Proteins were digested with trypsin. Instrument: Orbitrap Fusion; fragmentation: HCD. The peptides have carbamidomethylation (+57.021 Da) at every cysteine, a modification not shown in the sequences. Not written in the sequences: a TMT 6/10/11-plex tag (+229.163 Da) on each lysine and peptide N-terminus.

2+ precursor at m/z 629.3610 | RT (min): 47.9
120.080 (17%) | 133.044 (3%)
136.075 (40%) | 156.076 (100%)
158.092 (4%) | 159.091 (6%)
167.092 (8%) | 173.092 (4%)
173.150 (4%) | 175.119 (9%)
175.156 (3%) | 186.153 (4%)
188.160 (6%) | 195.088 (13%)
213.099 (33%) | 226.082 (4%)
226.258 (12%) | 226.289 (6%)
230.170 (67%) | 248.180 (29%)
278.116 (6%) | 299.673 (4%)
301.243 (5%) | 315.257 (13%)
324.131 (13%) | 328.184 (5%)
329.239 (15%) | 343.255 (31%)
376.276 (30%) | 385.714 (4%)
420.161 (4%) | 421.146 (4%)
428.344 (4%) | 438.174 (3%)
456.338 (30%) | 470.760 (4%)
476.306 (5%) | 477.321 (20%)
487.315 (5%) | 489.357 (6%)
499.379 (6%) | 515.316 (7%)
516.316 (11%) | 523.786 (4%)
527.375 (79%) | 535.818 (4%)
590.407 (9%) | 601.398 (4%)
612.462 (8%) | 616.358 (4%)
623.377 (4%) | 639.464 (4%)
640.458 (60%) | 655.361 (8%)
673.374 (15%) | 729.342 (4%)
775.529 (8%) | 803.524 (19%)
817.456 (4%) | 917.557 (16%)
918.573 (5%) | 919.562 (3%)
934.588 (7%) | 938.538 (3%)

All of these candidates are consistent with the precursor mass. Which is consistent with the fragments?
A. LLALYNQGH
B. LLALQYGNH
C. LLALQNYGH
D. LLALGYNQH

A

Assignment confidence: 99%
Peak identities:
136.075,imm(Y)
156.076,y1
195.088,y2-H2O
213.099,y2
230.170,whole tag
278.116,internal-YN
315.257,a1
324.131,y3-NH3
343.255,b1
428.344,a2
438.174,y4-NH3
456.338,b2
499.379,a3
527.375,b3
612.462,a4
640.458,b4
775.529,a5
803.524,b5
917.557,b6